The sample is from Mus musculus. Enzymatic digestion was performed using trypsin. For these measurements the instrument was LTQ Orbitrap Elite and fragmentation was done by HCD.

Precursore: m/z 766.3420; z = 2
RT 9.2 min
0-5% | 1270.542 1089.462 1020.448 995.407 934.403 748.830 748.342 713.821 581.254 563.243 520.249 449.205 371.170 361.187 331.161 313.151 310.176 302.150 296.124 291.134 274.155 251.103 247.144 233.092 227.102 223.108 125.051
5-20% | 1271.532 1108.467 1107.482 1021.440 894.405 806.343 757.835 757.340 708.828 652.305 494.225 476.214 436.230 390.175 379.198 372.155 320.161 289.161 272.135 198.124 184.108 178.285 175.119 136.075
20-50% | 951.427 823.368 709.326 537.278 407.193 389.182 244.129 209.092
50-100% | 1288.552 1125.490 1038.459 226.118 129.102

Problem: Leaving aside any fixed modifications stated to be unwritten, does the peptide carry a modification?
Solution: No modification to report.

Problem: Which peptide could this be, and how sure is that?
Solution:
1. DKYSSGANGDTFNR [0.99]

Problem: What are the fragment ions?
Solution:
- y11, 1125.490
- y12, 1288.552
- y10, 1038.459
- b2-H2O, 226.118
- y4, 537.278
- y9, 951.427
- b3, 407.193
- b2, 244.129
- b3-H2O, 389.182
- y1, 175.119
- y8, 894.405
- imm(Y), 136.075
- prec-NH3++, 757.835
- a3, 379.198
- b4, 494.225
- y13++, 708.828
- y11-NH3, 1108.467
- prec-H2O++, 757.340
- y11-H2O, 1107.482
- y12-NH3, 1271.532
- y3, 436.230
- y2, 289.161
- y9++, 476.214
- y5, 652.305
- y10-NH3, 1021.440
- y2-NH3, 272.135
- y12-H2O, 1270.542
- int YS, 251.103
- int YS-CO, 223.108
- b2-NH3, 227.102
- y9-NH3, 934.403
- b5, 581.254
- int YS-H2O, 233.092
- b10, 995.407
- y10-H2O, 1020.448
- y4-NH3, 520.249

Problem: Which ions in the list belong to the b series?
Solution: b2, b3, b4, b5 and b10.

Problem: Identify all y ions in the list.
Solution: y1, y2, y3, y4, y5, y8, y9, y10, y11, y12 and y13.

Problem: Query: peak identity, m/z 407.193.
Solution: The peak at m/z 407.193 is b3: the first 3 residues (DKY), charge 1+.

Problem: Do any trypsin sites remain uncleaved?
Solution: Cleavage was missed after K2, for a total of 1.